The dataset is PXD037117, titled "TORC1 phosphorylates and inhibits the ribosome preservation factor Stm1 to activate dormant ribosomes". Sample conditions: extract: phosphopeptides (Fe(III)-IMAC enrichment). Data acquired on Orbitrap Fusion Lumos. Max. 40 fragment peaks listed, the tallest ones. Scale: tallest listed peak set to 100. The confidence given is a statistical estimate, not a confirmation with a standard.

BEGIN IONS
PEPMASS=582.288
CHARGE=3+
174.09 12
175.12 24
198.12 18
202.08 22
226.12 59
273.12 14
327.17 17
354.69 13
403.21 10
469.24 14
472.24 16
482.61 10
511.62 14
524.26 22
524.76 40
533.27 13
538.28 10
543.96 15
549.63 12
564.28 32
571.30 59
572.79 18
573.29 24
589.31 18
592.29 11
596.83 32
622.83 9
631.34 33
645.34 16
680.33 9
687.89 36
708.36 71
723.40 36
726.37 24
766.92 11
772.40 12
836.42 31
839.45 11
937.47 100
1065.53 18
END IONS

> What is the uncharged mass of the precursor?
1743.842 Da, the result of (m/z minus 1.00728) times 3.

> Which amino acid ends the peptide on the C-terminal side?
Residue: arginine (R).

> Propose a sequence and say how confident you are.
NSAIS[Phospho]PQKIHNQTAR (confidence 99%)

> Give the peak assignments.
y1 = 175.12; y5 = 589.31; y6 = 726.37; y7 = 839.45; y10 2+ = 596.83; y11 2+ = 680.33; b2 = 202.08; b3 = 273.12; y6-H2O = 708.36; y6-H2O 2+ = 354.69; y11-H3PO4 2+ = 631.34; y12-H3PO4 2+ = 687.89; y13-H3PO4 2+ = 723.40; y14-H3PO4 2+ = 766.92; a2 = 174.09; precursor-H3PO4 3+ = 549.63; int(PQ-CO) = 198.12; int(PQ) = 226.12

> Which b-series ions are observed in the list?
b2 and b3.

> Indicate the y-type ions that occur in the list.
y1, y5, y6, y7, y10 and y11.

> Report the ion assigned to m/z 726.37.
The peak at m/z 726.37 is y6: the last 6 residues (HNQTAR), charge 1+.